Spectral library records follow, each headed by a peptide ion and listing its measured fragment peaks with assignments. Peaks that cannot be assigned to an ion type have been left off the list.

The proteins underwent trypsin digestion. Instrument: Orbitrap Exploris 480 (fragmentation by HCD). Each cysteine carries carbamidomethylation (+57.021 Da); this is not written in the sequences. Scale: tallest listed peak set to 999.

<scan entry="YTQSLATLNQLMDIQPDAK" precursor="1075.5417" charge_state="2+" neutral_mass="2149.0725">
<peaks>
  <p mz="101.0708" intensity="153" annotation="imm Q"/>
  <p mz="136.0756" intensity="170" annotation="imm Y"/>
  <p mz="218.1496" intensity="198" annotation="y2"/>
  <p mz="229.1170" intensity="86" annotation="int. DI"/>
  <p mz="375.1636" intensity="102" annotation="b3-H2O"/>
  <p mz="393.1771" intensity="94" annotation="b3"/>
  <p mz="430.2287" intensity="999" annotation="y4"/>
  <p mz="462.1965" intensity="119" annotation="b4-H2O"/>
  <p mz="480.2074" intensity="152" annotation="b4"/>
  <p mz="540.2786" intensity="125" annotation="y5-H2O"/>
  <p mz="541.2606" intensity="194" annotation="y5-NH3"/>
  <p mz="558.2869" intensity="256" annotation="y5"/>
  <p mz="575.2804" intensity="138" annotation="b5-H2O"/>
  <p mz="646.3121" intensity="75" annotation="b6-H2O"/>
  <p mz="664.3337" intensity="100" annotation="b6"/>
  <p mz="671.3712" intensity="173" annotation="y6"/>
  <p mz="747.3714" intensity="121" annotation="b7-H2O"/>
  <p mz="786.3973" intensity="254" annotation="y7"/>
  <p mz="917.4396" intensity="289" annotation="y8"/>
  <p mz="1030.5201" intensity="243" annotation="y9"/>
  <p mz="1158.5814" intensity="129" annotation="y10"/>
  <p mz="1272.6218" intensity="503" annotation="y11"/>
  <p mz="1385.7058" intensity="291" annotation="y12"/>
  <p mz="1486.7511" intensity="475" annotation="y13"/>
  <p mz="1557.7880" intensity="525" annotation="y14"/>
  <p mz="1670.8815" intensity="110" annotation="y15"/>
  <p mz="1757.9213" intensity="114" annotation="y16"/>
</peaks>
</scan>
Confidence: near certain

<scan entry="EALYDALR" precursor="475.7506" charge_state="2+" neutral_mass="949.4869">
<peaks>
  <p mz="136.0756" intensity="884" annotation="imm Y"/>
  <p mz="173.0918" intensity="350" annotation="a2"/>
  <p mz="175.1189" intensity="626" annotation="y1"/>
  <p mz="183.0761" intensity="128" annotation="b2-H2O"/>
  <p mz="201.0871" intensity="348" annotation="b2"/>
  <p mz="271.1759" intensity="113" annotation="y2-NH3"/>
  <p mz="288.2021" intensity="189" annotation="y2"/>
  <p mz="359.2404" intensity="366" annotation="y3"/>
  <p mz="637.3295" intensity="999" annotation="y5"/>
  <p mz="750.4139" intensity="431" annotation="y6"/>
</peaks>
</scan>
Confidence: near certain

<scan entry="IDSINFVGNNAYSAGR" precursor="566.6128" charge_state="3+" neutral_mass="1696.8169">
<peaks>
  <p mz="120.0808" intensity="999" annotation="imm F"/>
  <p mz="136.0758" intensity="576" annotation="imm Y"/>
  <p mz="175.1202" intensity="261" annotation="y1"/>
  <p mz="201.1230" intensity="485" annotation="a2"/>
  <p mz="229.1183" intensity="341" annotation="b2"/>
  <p mz="303.1751" intensity="147" annotation="y3"/>
  <p mz="390.2091" intensity="658" annotation="y4"/>
  <p mz="553.2726" intensity="957" annotation="y5"/>
  <p mz="624.3096" intensity="265" annotation="y6"/>
  <p mz="690.3438" intensity="166" annotation="b6"/>
  <p mz="720.3359" intensity="171" annotation="y7-H2O"/>
  <p mz="738.3513" intensity="144" annotation="y7"/>
  <p mz="892.3902" intensity="233" annotation="y9-NH3"/>
  <p mz="909.4170" intensity="347" annotation="y9"/>
</peaks>
</scan>
Confidence: near certain